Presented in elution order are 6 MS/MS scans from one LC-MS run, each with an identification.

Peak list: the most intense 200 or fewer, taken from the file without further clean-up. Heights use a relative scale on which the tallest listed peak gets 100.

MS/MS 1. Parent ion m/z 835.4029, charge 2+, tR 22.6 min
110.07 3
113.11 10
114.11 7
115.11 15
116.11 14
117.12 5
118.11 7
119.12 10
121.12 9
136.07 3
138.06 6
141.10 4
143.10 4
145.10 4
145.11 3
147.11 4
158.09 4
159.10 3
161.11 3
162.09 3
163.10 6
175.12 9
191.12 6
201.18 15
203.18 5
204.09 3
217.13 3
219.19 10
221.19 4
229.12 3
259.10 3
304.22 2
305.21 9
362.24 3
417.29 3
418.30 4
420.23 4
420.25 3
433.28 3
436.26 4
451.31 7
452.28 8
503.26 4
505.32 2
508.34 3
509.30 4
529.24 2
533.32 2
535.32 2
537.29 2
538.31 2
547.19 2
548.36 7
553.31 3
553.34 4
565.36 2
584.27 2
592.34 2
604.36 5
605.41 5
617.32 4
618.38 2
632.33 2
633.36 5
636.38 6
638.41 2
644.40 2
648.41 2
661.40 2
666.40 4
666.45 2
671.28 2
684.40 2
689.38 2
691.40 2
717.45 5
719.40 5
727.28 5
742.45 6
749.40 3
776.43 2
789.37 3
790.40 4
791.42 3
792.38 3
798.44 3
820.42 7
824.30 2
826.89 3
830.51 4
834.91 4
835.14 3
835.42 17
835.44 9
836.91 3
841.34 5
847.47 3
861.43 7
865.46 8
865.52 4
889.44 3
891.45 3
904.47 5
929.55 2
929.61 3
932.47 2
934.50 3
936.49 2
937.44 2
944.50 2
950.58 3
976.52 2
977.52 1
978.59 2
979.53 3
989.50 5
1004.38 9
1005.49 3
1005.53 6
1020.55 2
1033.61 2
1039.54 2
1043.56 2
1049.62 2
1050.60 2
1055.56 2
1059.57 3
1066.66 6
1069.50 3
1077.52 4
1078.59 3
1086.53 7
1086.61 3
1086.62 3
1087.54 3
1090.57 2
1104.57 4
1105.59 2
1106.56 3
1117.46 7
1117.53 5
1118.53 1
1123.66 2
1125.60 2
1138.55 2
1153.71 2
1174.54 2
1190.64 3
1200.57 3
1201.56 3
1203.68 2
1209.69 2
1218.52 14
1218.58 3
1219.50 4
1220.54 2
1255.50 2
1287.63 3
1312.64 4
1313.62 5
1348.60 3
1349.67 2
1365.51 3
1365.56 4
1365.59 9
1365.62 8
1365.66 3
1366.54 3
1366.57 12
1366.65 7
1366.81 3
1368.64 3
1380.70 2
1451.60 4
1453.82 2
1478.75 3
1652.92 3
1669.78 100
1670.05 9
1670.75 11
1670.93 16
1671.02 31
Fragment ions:
y1: 175.12
y5: 727.28
y6: 841.34
y7: 1004.38
y8: 1117.46
y9: 1218.52
b1: 452.28
b2: 553.34
b3: 666.40
b6: 1106.56
y1-NH3: 158.09
y4-NH3: 547.19
y6-NH3: 824.30
b2-H2O: 535.32
b3-H2O: 648.41
a3: 638.41
a6: 1078.59
prec-NH3(2+): 826.89
prec: 1669.78
imm Y: 136.07
intact tag: 305.21
tag reporter: 113.11
tag reporter: 114.11
tag reporter: 115.11
tag reporter: 116.11
tag reporter: 117.12
tag reporter: 118.11
tag reporter: 119.12
Call: [+304.2054]-FTIYNYC[+57.0215]NDR - 90%
Modifications: an iTRAQ 8-plex tag on the N-terminus and carbamidomethylation on C7; Molecular formula: C67[13C]7H108N19[15N]O22S; Calculated mass: 1668.7873 Da; Error: +2.4 ppm; Explained intensity: 30%; Measured neutral mass: 1668.791 Da

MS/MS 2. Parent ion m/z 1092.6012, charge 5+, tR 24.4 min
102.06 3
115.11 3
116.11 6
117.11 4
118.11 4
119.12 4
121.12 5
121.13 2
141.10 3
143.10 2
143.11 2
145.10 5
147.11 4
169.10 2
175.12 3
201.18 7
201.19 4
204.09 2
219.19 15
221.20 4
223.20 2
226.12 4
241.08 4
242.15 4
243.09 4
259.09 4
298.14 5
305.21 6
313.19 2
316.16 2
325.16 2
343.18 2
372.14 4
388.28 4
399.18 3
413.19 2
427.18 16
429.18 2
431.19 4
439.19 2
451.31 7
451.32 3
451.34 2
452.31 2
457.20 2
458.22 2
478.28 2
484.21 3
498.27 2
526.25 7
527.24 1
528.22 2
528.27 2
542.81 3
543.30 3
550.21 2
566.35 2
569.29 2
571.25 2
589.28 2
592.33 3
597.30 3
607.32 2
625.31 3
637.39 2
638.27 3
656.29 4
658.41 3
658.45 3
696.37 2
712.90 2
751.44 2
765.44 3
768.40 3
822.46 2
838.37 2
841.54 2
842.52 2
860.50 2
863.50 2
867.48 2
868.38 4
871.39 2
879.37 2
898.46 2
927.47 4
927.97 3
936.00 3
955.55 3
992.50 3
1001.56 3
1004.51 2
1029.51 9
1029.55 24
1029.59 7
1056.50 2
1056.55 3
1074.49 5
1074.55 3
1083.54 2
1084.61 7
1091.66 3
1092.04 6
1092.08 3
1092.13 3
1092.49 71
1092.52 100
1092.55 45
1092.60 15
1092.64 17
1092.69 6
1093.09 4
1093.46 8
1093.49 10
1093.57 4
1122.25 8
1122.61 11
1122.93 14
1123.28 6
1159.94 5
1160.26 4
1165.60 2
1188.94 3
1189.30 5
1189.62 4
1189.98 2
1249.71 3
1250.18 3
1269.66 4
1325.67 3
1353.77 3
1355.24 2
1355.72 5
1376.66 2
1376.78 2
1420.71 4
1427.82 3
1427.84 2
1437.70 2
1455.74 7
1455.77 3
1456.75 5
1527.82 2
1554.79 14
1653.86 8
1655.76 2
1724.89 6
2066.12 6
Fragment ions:
y1: 451.32
y2: 566.35
y3: 637.39
y4: 765.44
y6(2+): 498.27
y7: 1427.82
y9(2+): 822.46
y13: 2066.12
y14(2+): 1249.71
y22(3+): 1122.61
y24(3+): 1188.94
b2: 243.09
b3: 372.14
b6: 1029.55
b10: 1455.74
b11: 1554.79
b12: 1653.86
b13: 1724.89
b14(2+): 898.46
b10-H2O: 1437.70
a6: 1001.56
internal PAEEV: 526.25
internal PETEA: 528.22
internal PQK[+304.2054]PAE: 955.55
internal PETDK[+304.2054]E: 1004.51
imm E: 102.06
tag reporter: 115.11
tag reporter: 116.11
tag reporter: 117.11
tag reporter: 118.11
tag reporter: 119.12
tag reporter: 121.12
b10 isotope: 1456.75
Call: [+42.0106]-AEEPQK[+304.2054]PAEEVVAAVAQPETEAQPDK[+304.2054]PVPETDK[+304.2054]ETQADK[+304.2054] - 90%
Modifications: acetylation on the N-terminus, an iTRAQ 8-plex tag on K6, an iTRAQ 8-plex tag on K26, an iTRAQ 8-plex tag on K33 and an iTRAQ 8-plex tag on K39; Molecular formula: C209[13C]28H385N59[15N]4O82; Calculated mass: 5457.8714 Da; Error: +18.0 ppm; Explained intensity: 20%; Measured neutral mass: 5457.970 Da

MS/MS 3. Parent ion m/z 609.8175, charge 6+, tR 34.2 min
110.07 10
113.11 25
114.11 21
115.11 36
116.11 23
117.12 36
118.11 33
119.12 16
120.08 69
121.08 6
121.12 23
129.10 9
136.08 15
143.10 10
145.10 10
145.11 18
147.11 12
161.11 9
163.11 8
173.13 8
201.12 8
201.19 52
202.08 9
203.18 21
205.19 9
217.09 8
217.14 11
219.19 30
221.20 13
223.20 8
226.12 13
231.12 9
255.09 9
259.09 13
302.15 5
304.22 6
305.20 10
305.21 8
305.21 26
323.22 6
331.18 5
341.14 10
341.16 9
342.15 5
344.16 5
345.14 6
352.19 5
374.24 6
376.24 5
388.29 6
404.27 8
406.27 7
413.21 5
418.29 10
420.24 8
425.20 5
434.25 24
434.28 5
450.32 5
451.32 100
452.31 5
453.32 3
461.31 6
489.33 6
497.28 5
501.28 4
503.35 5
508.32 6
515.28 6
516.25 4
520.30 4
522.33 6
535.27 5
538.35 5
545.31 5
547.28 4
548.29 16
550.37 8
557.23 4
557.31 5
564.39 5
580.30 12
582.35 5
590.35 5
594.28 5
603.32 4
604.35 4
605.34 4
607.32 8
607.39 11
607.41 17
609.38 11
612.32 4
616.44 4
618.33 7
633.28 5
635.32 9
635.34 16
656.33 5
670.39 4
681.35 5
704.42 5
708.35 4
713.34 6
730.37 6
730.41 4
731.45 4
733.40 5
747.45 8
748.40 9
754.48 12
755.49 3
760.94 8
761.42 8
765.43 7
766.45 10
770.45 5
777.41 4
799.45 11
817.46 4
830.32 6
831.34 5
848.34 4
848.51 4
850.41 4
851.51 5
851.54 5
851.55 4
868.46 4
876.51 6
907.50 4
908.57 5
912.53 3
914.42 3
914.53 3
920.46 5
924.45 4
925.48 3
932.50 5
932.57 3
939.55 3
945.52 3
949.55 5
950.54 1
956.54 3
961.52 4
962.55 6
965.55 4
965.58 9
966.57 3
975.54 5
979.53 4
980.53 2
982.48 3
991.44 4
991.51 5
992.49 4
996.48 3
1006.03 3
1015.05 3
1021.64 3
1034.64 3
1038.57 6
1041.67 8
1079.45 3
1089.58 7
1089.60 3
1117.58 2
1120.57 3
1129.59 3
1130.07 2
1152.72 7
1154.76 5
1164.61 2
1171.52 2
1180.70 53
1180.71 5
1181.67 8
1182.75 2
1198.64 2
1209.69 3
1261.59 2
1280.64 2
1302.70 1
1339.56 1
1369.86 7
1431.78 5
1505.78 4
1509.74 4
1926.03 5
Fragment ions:
y1: 451.32
y3: 607.41
y4: 754.48
y5: 851.54
y6: 908.57
y7: 965.58
b1: 434.25
b2: 548.29
b3: 635.34
b4: 748.40
b5: 1180.71
b8(2+): 760.94
b4-H2O: 730.41
b5-NH3(2+): 582.35
b13-NH3(2+): 1006.03
b15-H2O(2+): 1129.59
b15-NH3(2+): 1130.07
a1: 406.27
a2: 520.30
a5: 1152.72
internal GPF: 302.15
internal PQD: 341.14
internal EGGT: 345.14
imm Y: 136.08
intact tag: 305.21
tag reporter: 113.11
tag reporter: 114.11
tag reporter: 115.11
tag reporter: 116.11
tag reporter: 117.12
tag reporter: 118.11
tag reporter: 119.12
tag reporter: 121.12
internal PQD isotope: 342.15
y4 isotope: 755.49
Call: [+304.2054]-ENSLK[+304.2054]PQDYEGGTFTVSNLGGPFGVK[+304.2054] - 90%
Modifications: an iTRAQ 8-plex tag on the N-terminus, an iTRAQ 8-plex tag on K5 and an iTRAQ 8-plex tag on K26; Molecular formula: C143[13C]21H257N40[15N]3O50; Calculated mass: 3652.9505 Da; Error: -24.4 ppm; Explained intensity: 34%; Measured neutral mass: 3652.861 Da

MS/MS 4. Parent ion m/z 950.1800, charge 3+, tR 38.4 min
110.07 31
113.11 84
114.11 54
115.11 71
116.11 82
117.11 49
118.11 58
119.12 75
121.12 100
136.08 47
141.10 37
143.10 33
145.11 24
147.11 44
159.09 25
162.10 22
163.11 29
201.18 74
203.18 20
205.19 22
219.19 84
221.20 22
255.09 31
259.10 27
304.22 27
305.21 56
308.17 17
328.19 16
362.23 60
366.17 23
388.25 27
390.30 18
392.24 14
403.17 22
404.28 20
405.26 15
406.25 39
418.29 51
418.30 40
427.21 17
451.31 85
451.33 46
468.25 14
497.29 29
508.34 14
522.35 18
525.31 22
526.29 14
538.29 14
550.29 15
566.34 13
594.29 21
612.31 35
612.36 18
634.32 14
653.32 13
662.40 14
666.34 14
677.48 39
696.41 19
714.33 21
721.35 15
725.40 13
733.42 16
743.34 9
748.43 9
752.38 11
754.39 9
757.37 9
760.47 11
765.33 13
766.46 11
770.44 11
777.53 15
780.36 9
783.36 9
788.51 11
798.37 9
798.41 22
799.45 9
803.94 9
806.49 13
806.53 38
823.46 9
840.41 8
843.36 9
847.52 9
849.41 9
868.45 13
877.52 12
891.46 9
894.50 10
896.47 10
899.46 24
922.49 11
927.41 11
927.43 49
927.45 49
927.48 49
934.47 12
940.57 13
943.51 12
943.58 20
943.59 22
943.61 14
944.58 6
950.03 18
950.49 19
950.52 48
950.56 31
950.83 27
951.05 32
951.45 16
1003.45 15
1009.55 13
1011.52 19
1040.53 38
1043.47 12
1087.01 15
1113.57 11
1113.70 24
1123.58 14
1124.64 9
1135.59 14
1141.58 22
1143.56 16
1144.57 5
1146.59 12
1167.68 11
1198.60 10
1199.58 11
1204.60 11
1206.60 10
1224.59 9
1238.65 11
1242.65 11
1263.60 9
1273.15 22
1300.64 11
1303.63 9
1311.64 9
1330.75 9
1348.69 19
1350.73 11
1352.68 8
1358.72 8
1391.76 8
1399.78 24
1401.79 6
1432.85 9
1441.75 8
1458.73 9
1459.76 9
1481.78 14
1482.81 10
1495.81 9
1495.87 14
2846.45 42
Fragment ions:
y1: 451.31
y3: 677.48
y4: 806.53
y5: 943.59
y7: 1113.70
y12(2+): 803.94
b1: 362.23
b4: 798.41
b5: 927.45
b6: 1040.53
b7: 1141.58
b8: 1242.65
b10: 1458.73
b19(2+): 1199.58
y4-H2O: 788.51
y14-NH3(2+): 896.47
b7-H2O: 1123.58
b9-H2O: 1311.64
a2: 497.29
imm H: 110.07
imm Y: 136.08
imm W: 159.09
intact tag: 305.21
tag reporter: 113.11
tag reporter: 114.11
tag reporter: 115.11
tag reporter: 116.11
tag reporter: 117.11
tag reporter: 118.11
tag reporter: 119.12
tag reporter: 121.12
y5 isotope: 944.58
Call: [+304.2054]-GYSWEITTSEGGYGLHELLK[+304.2054] - 99%
Modifications: an iTRAQ 8-plex tag on the N-terminus and an iTRAQ 8-plex tag on K20; Molecular formula: C116[13C]14H198N30[15N]2O39; Calculated mass: 2847.4904 Da; Error: +9.7 ppm; Explained intensity: 35%; Measured neutral mass: 2847.518 Da

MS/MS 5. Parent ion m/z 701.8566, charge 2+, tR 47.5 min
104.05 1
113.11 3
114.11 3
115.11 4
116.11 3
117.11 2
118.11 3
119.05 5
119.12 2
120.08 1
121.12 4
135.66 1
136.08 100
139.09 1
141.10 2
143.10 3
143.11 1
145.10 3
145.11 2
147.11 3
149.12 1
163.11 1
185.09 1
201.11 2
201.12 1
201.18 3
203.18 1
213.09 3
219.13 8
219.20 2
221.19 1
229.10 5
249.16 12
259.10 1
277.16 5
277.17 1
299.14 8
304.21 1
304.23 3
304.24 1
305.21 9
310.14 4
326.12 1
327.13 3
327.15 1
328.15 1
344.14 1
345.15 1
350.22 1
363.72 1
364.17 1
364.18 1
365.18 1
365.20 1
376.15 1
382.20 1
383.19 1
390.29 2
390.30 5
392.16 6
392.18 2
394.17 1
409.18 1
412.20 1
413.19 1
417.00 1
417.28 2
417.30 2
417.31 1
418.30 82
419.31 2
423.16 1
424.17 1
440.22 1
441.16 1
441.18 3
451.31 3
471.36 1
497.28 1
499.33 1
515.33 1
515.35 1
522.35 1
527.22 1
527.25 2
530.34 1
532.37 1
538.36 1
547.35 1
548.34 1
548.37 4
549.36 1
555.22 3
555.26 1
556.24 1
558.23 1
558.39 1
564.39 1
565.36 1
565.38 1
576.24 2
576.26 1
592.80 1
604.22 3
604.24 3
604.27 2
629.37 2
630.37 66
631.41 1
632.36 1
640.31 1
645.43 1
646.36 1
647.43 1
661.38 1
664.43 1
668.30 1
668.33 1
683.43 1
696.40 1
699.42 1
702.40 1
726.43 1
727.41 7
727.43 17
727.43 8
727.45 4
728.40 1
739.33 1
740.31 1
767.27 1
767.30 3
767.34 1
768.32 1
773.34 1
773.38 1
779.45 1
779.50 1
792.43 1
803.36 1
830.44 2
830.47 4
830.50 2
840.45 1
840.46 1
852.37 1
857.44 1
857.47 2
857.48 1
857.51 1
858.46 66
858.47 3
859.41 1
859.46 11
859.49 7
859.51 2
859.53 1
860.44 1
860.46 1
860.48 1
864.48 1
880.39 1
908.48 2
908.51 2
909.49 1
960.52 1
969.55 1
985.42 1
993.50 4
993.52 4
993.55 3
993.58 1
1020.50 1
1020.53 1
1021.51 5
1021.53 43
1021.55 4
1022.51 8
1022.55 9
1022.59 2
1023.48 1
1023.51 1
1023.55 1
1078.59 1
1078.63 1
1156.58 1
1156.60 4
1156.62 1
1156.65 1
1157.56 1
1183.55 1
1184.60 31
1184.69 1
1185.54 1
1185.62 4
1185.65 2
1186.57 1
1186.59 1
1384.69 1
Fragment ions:
y2: 219.13
y6: 773.34
y8: 985.42
b1: 418.30
b2: 515.35
b3: 630.37
b4: 727.43
b5: 858.47
b6: 1021.53
b7: 1184.60
y2-H2O: 201.12
y3-H2O: 364.18
y4-H2O: 527.25
b5-H2O: 840.46
a1: 390.30
a5: 830.47
a7: 1156.60
internal PD-CO: 185.09
internal PD: 213.09
internal PM: 229.10
internal YI-CO: 249.16
internal YI: 277.16
internal YY: 327.13
internal PMY: 392.16
internal PMYY: 555.22
internal PDPMY: 604.24
imm M: 104.05
imm Y: 136.08
intact tag: 305.21
tag reporter: 113.11
tag reporter: 114.11
tag reporter: 115.11
tag reporter: 116.11
tag reporter: 117.11
tag reporter: 118.11
tag reporter: 119.12
Call: [+304.2054]-LPDPMYYIS - 99%
Modifications: an iTRAQ 8-plex tag on the N-terminus; Molecular formula: C59[13C]7H99N12[15N]O18S; Calculated mass: 1401.7157 Da; Error: -12.1 ppm; Explained intensity: 58%; Measured neutral mass: 1401.699 Da

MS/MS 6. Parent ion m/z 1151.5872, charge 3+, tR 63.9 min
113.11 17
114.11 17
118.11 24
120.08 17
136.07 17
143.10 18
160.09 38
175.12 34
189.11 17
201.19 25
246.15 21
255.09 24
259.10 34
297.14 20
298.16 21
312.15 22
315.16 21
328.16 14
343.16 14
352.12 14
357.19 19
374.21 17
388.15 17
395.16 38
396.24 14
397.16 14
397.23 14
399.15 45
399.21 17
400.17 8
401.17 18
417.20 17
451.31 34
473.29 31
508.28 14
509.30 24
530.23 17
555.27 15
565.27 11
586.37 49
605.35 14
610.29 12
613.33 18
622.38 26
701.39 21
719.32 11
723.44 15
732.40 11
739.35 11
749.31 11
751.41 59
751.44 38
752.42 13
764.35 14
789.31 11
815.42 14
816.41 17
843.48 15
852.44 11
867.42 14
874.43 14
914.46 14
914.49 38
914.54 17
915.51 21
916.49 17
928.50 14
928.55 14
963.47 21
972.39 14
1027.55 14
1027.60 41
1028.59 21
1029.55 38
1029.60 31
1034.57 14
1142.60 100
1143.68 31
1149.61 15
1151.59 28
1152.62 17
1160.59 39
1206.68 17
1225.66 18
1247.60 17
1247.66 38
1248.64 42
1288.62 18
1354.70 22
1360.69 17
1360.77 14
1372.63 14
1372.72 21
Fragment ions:
y1: 175.12
y2: 246.15
y3: 374.21
y4: 473.29
y5: 586.37
y6: 701.39
y7: 815.42
y10: 1160.59
y11: 1247.66
b2: 509.30
b3: 622.38
b4: 751.44
b5: 914.49
b7: 1142.60
b9: 1372.72
y3-NH3: 357.19
b8-H2O: 1225.66
b9-H2O: 1354.70
a4: 723.44
imm Y: 136.07
tag reporter: 113.11
tag reporter: 114.11
tag reporter: 118.11
Call: [+304.2054]-GFIEYIDTEEEETTMISMTINDLVQAR - 99%
Modifications: an iTRAQ 8-plex tag on the N-terminus; Molecular formula: C142[13C]7H238N35[15N]O53S2; Calculated mass: 3451.6682 Da; Error: +20.7 ppm; Explained intensity: 32%; Measured neutral mass: 3451.740 Da

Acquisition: Derived from Arachis hypogaea. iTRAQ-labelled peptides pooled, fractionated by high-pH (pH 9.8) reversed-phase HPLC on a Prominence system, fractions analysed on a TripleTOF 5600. Sample conditions: run type: fraction series; material: shell; extract: high-pH reversed-phase peptide fraction; itraq channels: mixed treatment conditions. The peptides result from digestion with trypsin. Spectrometer: TripleTOF 5600.